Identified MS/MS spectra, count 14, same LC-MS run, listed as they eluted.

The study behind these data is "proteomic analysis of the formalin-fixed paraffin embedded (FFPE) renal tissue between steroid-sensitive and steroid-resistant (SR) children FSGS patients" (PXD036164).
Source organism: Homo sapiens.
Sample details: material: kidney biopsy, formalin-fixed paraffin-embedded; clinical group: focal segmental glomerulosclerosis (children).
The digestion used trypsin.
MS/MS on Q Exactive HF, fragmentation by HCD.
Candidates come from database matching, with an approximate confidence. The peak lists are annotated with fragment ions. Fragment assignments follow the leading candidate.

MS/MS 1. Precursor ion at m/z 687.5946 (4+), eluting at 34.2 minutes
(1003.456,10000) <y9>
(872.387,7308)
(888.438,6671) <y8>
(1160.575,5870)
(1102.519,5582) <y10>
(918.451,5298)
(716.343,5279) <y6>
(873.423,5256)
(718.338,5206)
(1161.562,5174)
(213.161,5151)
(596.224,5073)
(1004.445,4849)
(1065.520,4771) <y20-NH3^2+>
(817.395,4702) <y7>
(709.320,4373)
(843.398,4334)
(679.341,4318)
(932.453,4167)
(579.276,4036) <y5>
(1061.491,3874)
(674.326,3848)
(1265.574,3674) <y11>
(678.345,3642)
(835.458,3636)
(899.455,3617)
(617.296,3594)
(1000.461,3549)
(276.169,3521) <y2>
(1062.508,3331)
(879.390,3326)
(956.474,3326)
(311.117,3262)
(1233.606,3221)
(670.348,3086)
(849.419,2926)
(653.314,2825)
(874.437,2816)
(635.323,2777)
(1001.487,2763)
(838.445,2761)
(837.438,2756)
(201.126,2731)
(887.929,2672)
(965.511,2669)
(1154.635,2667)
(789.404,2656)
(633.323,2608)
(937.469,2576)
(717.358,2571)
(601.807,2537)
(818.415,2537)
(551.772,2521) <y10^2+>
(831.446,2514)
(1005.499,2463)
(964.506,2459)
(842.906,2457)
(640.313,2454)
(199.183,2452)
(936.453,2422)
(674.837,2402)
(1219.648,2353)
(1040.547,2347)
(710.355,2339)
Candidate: LAEETGVHIISGAGFYVDATHSSETR (90%)
Calculated monoisotopic mass: 2746.3198 Da; Explained intensity: 22%; Bond coverage: 8 of 25; Source protein: N-acetyltaurine hydrolase (PTER, Q96BW5)

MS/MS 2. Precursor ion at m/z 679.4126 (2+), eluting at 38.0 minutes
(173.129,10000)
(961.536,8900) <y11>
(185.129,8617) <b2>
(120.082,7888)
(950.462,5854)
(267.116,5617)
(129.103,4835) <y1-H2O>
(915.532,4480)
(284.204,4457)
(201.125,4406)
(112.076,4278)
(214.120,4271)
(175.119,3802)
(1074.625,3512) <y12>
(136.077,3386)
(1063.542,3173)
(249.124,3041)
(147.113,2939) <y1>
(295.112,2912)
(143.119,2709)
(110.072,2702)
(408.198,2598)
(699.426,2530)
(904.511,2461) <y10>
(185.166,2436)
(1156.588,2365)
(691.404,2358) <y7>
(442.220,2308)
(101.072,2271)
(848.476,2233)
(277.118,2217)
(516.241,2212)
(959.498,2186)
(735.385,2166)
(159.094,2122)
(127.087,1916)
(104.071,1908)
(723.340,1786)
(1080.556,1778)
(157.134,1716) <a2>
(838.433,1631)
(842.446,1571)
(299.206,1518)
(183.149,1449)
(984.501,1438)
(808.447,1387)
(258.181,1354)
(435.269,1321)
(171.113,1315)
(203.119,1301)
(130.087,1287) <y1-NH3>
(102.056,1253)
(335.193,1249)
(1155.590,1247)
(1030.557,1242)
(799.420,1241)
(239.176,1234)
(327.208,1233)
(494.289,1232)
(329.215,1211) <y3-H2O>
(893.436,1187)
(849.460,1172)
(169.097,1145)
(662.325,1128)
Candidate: IAVIGGGVSGLSSIK (90%)
Calculated monoisotopic mass: 1356.7977 Da; Explained intensity: 22%; Bond coverage: 6 of 14; Source protein: Flavin-containing monooxygenase 5 (FMO5, P49326)

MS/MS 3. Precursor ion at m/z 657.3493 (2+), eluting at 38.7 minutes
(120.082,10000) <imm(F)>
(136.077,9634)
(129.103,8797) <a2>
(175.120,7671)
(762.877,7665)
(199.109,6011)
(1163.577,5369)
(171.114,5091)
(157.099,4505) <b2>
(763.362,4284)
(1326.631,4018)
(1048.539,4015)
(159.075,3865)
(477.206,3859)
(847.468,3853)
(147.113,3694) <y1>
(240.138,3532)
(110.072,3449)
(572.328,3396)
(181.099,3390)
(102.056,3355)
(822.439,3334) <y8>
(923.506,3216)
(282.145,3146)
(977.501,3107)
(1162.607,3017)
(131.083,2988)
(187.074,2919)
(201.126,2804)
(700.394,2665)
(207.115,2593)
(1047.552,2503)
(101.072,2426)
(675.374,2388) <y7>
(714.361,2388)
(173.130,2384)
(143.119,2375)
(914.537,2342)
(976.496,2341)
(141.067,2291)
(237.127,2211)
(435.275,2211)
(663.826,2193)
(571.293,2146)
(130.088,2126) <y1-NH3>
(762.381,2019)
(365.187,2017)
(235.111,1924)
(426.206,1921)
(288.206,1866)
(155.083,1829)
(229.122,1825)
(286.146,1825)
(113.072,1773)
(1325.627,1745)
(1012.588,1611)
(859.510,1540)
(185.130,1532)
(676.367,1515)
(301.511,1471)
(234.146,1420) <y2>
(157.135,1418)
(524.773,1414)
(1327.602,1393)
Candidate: GVSFTFGADVVSK (90%)
Calculated monoisotopic mass: 1312.6663 Da; Explained intensity: 18%; Bond coverage: 5 of 12; Source protein: Serine/threonine-protein phosphatase PP1-beta catalytic subunit (PPP1CB, P62140)
Likely interfering peptide: GTVGEPTYDAEFQHFLR (3+), giving y1 175.12, y2 288.21, y3 435.28, y4 572.33, y5 700.39, y10 1325.63

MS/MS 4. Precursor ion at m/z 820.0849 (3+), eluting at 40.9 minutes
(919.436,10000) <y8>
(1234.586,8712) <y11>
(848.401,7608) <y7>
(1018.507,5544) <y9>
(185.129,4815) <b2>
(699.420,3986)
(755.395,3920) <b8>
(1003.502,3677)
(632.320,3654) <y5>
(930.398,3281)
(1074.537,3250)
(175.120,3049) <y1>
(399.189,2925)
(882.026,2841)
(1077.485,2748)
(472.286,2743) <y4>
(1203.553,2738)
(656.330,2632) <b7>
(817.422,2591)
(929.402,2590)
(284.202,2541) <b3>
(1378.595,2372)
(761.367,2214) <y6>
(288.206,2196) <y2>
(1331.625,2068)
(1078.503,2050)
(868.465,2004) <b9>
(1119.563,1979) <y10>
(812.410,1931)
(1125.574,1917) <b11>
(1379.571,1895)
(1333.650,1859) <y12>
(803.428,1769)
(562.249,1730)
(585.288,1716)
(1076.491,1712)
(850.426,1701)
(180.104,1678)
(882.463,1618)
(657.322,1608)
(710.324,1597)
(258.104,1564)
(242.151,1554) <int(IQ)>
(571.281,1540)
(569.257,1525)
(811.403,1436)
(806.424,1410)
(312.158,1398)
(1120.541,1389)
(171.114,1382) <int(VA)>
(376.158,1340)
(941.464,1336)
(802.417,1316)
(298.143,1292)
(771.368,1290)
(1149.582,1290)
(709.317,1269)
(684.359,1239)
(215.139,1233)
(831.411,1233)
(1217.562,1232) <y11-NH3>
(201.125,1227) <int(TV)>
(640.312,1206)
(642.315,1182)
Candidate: AIVAGDEVIQEVDTVASEC(cam)PSLR (99%)
Calculated monoisotopic mass: 2457.2057 Da; Explained intensity: 47%; Bond coverage: 16 of 22

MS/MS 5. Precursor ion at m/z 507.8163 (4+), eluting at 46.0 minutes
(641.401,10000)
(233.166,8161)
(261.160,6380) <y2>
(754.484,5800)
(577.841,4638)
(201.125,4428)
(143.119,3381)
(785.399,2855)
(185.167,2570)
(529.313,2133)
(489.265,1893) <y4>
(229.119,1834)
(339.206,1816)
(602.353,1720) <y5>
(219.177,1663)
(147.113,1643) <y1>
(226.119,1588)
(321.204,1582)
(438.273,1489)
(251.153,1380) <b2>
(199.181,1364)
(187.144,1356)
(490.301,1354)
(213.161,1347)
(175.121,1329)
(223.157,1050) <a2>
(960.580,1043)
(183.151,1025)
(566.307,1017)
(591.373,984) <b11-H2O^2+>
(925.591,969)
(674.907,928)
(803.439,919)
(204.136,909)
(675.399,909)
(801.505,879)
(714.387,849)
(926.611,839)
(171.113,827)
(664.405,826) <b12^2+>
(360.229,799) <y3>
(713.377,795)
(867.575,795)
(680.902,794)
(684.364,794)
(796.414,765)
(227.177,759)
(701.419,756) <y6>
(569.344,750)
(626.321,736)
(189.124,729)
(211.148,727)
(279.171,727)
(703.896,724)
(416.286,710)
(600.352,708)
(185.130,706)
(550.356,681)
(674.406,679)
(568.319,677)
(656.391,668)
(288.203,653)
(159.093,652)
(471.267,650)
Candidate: HIVLKPPTIVTQVIEVNK (90%)
Calculated monoisotopic mass: 2027.2143 Da; Explained intensity: 17%; Bond coverage: 7 of 17; Source protein: Collagen alpha-3(VI) chain (COL6A3, P12111)

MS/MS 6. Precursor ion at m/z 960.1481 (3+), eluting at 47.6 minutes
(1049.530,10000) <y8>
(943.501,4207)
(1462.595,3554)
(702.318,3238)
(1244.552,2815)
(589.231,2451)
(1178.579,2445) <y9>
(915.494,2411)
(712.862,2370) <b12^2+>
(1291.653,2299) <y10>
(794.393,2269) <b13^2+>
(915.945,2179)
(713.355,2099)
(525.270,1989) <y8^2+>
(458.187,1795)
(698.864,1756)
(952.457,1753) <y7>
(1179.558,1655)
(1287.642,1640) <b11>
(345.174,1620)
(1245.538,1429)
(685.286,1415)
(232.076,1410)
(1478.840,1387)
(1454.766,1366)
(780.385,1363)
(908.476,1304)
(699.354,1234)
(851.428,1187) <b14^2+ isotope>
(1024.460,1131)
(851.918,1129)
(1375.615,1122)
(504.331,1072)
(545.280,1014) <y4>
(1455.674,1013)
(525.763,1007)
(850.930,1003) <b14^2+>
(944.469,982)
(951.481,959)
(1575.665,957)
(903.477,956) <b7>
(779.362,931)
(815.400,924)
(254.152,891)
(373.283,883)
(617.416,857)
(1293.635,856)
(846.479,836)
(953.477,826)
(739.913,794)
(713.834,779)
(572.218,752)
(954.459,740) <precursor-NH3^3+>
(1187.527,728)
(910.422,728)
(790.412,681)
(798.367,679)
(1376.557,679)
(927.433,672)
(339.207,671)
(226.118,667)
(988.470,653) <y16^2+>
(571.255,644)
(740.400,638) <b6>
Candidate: KPQIIC(cam)YPETGHYIEPPYFPLC(cam)R (90%)
Calculated monoisotopic mass: 2877.3982 Da; Explained intensity: 32%; Bond coverage: 9 of 22

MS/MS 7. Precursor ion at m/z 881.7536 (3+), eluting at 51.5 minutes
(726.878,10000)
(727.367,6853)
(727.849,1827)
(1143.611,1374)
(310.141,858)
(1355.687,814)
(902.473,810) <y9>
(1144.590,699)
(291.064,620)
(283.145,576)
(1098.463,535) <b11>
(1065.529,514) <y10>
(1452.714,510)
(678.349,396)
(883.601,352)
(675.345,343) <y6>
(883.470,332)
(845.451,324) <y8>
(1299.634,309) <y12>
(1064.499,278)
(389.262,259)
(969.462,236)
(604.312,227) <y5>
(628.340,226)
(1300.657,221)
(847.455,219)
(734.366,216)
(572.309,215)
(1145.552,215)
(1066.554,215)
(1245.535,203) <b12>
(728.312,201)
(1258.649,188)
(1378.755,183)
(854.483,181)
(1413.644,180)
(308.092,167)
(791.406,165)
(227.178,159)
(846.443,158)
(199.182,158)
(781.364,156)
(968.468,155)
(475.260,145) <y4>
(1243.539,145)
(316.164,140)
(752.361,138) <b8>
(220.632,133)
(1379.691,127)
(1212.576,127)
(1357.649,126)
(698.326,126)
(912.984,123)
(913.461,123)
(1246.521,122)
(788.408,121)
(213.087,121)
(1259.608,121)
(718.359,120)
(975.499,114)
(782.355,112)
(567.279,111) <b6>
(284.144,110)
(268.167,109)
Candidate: TPAPAEGQC(cam)ADFVSFYGGLAETAQR (90%)
Calculated monoisotopic mass: 2642.2071 Da; Explained intensity: 10%; Bond coverage: 11 of 24; Source protein: Malonyl-CoA decarboxylase, mitochondrial (MLYCD, O95822)
Likely interfering peptide: FYPPDPAQLTEDITR (2+), giving y6 734.37, y7 847.46, y10 1143.61, b11 1259.61, y12 1355.69

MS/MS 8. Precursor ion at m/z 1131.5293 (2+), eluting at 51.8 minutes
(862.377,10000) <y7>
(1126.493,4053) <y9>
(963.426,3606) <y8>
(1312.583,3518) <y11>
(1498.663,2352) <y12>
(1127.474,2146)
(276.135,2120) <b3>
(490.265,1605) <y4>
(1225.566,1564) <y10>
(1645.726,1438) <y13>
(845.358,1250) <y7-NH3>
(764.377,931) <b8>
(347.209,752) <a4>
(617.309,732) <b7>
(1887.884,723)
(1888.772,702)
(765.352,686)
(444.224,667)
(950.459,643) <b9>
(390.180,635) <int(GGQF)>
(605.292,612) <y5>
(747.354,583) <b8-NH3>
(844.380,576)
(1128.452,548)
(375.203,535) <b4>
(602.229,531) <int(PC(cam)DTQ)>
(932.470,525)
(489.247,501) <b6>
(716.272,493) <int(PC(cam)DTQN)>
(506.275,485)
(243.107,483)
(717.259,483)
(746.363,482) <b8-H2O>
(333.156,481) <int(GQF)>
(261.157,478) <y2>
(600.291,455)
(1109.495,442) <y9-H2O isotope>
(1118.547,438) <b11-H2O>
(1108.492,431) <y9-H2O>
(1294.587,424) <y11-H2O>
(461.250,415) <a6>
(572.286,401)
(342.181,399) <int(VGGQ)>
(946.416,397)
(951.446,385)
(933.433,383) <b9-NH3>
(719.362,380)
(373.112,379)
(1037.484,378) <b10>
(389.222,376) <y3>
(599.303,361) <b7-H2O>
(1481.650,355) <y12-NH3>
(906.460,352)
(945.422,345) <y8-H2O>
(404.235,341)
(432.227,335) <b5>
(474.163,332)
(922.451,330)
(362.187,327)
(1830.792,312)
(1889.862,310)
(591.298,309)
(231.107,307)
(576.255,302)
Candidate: AGFVGGQFWSVYTPC(cam)DTQNK (99%)
Calculated monoisotopic mass: 2261.0212 Da; Explained intensity: 77%; Bond coverage: 15 of 19; Source protein: Dipeptidase 1 (DPEP1, P16444)

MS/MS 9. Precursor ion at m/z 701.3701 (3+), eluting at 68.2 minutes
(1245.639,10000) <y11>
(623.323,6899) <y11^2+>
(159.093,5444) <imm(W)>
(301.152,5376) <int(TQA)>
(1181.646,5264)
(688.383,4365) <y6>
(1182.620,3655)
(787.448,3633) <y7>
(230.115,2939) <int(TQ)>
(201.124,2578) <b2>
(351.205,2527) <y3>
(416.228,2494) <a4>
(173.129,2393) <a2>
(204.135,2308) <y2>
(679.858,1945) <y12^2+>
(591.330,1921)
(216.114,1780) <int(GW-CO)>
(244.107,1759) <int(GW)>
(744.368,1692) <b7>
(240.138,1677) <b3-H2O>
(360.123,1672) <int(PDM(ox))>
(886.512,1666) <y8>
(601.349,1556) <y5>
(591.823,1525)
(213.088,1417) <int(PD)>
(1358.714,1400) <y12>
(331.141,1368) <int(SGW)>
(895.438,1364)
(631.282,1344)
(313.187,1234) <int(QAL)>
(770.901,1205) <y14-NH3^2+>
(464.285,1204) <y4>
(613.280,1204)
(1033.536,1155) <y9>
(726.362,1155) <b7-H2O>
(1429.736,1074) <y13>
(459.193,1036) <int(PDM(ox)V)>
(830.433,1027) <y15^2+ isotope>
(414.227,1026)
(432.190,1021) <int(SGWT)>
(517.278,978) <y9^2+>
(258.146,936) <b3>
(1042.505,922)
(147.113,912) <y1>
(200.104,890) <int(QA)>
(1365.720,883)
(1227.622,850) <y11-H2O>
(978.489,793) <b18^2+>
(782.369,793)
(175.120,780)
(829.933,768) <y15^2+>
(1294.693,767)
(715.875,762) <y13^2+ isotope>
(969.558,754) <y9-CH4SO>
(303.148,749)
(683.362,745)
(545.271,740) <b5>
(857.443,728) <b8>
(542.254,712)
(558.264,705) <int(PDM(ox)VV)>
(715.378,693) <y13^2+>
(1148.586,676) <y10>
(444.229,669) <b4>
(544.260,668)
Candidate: ISGWTQALPDM(ox)VVSHLFGK (99%)
Calculated monoisotopic mass: 2101.0666 Da; Explained intensity: 79%; Bond coverage: 17 of 18; Source protein: Protein NDRG1 (NDRG1, Q92597)

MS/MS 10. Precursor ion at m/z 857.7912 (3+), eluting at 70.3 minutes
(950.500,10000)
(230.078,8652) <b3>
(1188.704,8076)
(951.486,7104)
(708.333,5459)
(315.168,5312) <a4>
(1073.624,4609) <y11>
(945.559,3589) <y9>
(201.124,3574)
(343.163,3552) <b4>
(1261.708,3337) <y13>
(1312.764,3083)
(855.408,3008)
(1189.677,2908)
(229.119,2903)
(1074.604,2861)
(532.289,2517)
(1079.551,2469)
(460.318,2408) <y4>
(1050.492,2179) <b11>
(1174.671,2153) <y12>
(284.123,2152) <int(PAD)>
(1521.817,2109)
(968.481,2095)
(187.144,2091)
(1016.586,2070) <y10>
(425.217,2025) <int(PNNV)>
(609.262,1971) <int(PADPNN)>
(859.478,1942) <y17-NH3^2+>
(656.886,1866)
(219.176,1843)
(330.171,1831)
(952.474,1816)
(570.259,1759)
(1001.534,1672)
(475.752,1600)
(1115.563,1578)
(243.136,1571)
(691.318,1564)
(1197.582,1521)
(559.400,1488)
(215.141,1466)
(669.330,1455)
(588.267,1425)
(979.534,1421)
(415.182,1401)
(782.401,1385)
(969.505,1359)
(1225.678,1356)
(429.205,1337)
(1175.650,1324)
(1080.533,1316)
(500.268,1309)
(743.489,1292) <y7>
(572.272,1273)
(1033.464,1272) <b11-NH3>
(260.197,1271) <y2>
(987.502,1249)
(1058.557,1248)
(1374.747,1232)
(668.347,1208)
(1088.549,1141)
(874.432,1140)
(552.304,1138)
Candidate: DGGIPADPNNVFLSTGASDAIVTVLK (90%)
Calculated monoisotopic mass: 2570.3228 Da; Explained intensity: 32%; Bond coverage: 11 of 25; Source protein: Alanine aminotransferase 1 (GPT, P24298)

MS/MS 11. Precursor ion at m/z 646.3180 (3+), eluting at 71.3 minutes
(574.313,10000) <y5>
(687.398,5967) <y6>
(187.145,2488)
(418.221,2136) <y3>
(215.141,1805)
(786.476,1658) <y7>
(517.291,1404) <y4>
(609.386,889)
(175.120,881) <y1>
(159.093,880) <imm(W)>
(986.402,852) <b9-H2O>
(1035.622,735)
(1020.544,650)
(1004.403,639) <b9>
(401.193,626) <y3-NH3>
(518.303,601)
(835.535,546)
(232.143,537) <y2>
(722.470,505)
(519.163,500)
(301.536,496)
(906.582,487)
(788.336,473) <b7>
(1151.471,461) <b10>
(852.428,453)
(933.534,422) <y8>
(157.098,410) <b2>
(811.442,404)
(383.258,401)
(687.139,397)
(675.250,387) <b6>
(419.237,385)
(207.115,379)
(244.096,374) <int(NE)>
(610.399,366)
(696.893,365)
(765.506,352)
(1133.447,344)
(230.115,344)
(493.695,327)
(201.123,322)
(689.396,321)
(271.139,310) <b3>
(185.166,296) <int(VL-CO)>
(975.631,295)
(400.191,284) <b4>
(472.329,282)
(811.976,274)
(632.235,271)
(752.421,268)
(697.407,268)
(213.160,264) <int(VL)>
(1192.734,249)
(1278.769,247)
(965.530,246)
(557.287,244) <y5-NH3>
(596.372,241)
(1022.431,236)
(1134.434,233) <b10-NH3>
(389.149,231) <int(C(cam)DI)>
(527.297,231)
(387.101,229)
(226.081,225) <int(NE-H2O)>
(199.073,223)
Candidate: GVNEC(cam)DIESFVLGVWGR (99%)
Calculated monoisotopic mass: 1935.9149 Da; Explained intensity: 62%; Bond coverage: 13 of 16; Source protein: Tubulointerstitial nephritis antigen-like (TINAGL1, Q9GZM7)

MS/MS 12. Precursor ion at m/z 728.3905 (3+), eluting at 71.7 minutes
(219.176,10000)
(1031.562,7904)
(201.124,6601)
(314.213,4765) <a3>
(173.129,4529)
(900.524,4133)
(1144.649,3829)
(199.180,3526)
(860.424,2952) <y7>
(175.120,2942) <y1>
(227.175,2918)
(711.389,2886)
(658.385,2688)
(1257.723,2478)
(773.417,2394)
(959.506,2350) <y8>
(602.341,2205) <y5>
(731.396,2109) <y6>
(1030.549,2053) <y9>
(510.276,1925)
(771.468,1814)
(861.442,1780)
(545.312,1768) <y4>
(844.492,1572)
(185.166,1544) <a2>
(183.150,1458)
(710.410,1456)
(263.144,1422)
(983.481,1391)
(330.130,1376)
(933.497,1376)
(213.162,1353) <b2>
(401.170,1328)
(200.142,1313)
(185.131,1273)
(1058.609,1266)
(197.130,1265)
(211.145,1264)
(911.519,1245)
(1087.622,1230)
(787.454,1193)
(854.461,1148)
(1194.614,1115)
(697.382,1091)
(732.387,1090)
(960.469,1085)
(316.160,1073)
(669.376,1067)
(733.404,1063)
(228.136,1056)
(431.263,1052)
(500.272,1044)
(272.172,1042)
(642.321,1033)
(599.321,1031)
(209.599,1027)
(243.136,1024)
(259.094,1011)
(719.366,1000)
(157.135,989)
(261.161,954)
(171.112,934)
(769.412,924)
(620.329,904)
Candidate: VIENPTEALSVAVEEGLAWR (90%)
Calculated monoisotopic mass: 2182.1270 Da; Explained intensity: 19%; Bond coverage: 8 of 19; Source protein: Growth factor receptor-bound protein 14 (GRB14, Q14449)

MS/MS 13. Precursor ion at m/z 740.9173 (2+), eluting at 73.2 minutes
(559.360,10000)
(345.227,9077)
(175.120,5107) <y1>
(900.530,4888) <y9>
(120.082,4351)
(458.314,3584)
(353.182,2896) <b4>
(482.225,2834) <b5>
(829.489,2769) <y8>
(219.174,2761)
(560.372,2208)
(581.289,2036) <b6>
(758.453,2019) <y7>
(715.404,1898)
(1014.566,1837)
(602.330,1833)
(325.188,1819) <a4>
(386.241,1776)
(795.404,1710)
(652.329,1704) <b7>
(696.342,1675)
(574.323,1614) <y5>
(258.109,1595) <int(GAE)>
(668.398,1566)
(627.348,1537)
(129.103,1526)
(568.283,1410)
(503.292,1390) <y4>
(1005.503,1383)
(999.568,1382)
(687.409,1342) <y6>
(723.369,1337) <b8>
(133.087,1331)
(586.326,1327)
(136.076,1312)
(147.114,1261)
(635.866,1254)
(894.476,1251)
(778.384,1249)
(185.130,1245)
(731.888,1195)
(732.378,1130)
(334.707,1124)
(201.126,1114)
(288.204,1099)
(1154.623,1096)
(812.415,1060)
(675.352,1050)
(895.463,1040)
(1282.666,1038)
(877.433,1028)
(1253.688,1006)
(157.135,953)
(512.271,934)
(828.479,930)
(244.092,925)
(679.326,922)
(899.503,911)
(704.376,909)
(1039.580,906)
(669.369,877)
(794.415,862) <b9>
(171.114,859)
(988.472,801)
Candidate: (pyro)-QLGAEVAAALASLQR (98%)
Calculated monoisotopic mass: 1479.8045 Da; Explained intensity: 29%; Bond coverage: 9 of 14; Source protein: E3 ubiquitin-protein ligase TRIM68 (TRIM68, Q6AZZ1)

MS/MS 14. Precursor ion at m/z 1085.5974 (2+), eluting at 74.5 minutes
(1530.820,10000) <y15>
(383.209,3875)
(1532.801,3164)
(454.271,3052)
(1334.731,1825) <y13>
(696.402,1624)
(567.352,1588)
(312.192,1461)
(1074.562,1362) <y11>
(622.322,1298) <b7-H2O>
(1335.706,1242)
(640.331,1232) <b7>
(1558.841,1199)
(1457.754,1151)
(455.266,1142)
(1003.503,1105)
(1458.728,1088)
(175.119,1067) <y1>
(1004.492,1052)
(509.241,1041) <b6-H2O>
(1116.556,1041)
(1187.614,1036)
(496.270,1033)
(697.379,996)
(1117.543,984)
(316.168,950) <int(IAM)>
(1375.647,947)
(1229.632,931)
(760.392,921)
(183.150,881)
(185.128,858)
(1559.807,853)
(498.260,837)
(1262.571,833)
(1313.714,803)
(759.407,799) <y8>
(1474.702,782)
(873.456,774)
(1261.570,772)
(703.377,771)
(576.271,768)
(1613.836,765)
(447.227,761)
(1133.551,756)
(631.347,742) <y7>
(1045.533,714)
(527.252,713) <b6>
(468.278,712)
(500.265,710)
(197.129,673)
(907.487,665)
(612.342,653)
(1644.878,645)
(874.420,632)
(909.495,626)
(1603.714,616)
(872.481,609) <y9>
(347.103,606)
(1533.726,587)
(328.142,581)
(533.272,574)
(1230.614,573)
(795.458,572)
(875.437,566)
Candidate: GSPLGDIPVFIAMIQASGVAAR (90%)
Calculated monoisotopic mass: 2169.1616 Da; Explained intensity: 29%; Bond coverage: 8 of 21; Source protein: InaD-like protein (PATJ, Q8NI35)